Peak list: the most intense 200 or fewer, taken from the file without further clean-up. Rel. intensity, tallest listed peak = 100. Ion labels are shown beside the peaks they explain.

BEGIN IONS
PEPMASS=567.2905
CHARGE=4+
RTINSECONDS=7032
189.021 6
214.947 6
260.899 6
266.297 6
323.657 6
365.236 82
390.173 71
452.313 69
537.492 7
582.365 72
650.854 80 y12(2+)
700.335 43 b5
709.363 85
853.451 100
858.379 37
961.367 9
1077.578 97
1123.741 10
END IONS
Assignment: [Acetyl]-MWNLLHETDSAVATARRPR 60%; something unlisted 40%
Observed mass: 2265.133 Da

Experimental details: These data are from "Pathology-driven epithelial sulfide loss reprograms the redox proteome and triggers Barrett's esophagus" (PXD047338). Sample: Homo sapiens. Recorded for this sample: material: esophageal biopsy. The proteins were cleaved with trypsin. MS instrument: timsTOF Pro 2.